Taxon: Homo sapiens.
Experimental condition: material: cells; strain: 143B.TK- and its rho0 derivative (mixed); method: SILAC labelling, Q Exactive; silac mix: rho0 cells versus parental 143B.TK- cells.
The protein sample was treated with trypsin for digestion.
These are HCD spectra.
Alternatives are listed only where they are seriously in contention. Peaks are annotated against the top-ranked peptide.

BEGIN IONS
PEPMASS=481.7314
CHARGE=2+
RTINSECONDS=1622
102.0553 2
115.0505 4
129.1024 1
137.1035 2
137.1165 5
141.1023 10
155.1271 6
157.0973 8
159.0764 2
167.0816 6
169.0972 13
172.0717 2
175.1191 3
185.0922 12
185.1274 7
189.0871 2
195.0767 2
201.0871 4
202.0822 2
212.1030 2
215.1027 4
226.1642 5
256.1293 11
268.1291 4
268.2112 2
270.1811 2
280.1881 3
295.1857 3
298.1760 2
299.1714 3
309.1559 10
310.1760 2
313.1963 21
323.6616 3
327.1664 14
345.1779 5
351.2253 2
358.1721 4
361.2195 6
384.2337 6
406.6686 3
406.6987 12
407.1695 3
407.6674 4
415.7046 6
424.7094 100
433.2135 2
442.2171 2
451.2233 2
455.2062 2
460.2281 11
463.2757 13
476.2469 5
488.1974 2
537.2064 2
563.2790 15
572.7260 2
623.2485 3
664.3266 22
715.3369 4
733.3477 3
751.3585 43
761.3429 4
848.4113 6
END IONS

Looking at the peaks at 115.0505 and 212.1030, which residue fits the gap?
Taking the difference yields 97.0525, in agreement with proline (P), residue mass 97.0528.

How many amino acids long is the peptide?
The peptide is 9 residues long.

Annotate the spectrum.
m/z 175.1191: y1 +R
m/z 361.2195: y3 +SV
m/z 476.2469: y4 +D
m/z 563.2790: y5 +S
m/z 664.3266: y6 +T
m/z 751.3585: y7 +S
m/z 848.4113: y8 +P
m/z 424.7094: y8 2+
m/z 115.0505: b1 +[Carbamyl]-A
m/z 212.1030: b2 +P
m/z 323.6616: y6-H2O 2+
m/z 733.3477: y7-H2O
m/z 415.7046: y8-H2O 2+
m/z 157.0973: int PS-CO
m/z 167.0816: int PS-H2O
m/z 185.0922: int PS
m/z 189.0871: int ST
m/z 488.1974: int PSTSD

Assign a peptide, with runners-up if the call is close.
[Carbamyl]-APSTSDSVR
Estimated probability: 99%
Could also be: n/a